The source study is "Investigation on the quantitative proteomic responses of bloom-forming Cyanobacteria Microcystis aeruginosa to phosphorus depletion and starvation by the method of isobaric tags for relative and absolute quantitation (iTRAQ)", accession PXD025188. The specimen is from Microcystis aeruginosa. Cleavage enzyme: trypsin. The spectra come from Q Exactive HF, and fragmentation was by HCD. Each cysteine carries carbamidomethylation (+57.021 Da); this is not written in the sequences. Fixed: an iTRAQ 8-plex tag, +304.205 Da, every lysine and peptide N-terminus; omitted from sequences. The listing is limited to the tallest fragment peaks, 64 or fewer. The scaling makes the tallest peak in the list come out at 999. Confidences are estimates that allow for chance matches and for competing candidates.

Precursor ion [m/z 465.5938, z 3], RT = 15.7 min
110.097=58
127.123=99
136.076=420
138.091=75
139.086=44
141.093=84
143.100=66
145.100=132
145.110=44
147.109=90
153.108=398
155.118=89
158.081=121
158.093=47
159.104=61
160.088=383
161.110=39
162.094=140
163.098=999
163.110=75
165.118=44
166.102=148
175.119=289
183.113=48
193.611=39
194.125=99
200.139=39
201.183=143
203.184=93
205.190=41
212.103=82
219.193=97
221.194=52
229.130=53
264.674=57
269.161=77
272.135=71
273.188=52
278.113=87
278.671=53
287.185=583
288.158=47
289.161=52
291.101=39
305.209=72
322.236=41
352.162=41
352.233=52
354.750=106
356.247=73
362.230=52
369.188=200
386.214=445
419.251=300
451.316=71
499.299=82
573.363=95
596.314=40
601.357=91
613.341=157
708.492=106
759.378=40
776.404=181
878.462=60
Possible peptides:
- NTVYNIPNR (99%)
Mods: only the fixed ones | Chemical formula: C54[13C]7H99N18[15N]O18 | Backbone bonds with an ion: 7 of 8 | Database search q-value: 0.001 | Protein's organism: Microcystis aeruginosa | Residues the ladder does not order: T2-V3
Explained peaks:
110.097=58 [?]
127.123=99 [?]
136.076=420 [imm. Y]
138.091=75 [?]
139.086=44 [?]
141.093=84 [?]
143.100=66 [?]
145.100=132 [?]
145.110=44 [?]
147.109=90 [?]
153.108=398 [?]
155.118=89 [?]
158.081=121 [?]
158.093=47 [y1-NH3]
159.104=61 [?]
160.088=383 [?]
161.110=39 [?]
162.094=140 [?]
163.098=999 [?]
163.110=75 [?]
165.118=44 [?]
166.102=148 [?]
175.119=289 [y1]
183.113=48 [?]
193.611=39 [y3(2+)]
194.125=99 [?]
200.139=39 [?]
201.183=143 [?]
203.184=93 [?]
205.190=41 [?]
212.103=82 [?]
219.193=97 [?]
221.194=52 [?]
229.130=53 [?]
264.674=57 [?]
269.161=77 [?]
272.135=71 [y2-NH3]
273.188=52 [?]
278.113=87 [?]
278.671=53 [?]
287.185=583 [?]
288.158=47 [?]
289.161=52 [y2]
291.101=39 [?]
305.209=72 [?]
322.236=41 [?]
352.162=41 [?]
352.233=52 [?]
354.750=106 [?]
356.247=73 [?]
362.230=52 [?]
369.188=200 [y3-NH3]
386.214=445 [y3]
419.251=300 [b1]
451.316=71 [?]
499.299=82 [y4]
573.363=95 [?]
596.314=40 [y5-NH3]
601.357=91 [b3-H2O]
613.341=157 [y5]
708.492=106 [?]
759.378=40 [y6-NH3]
776.404=181 [y6]
878.462=60 [b5-H2O]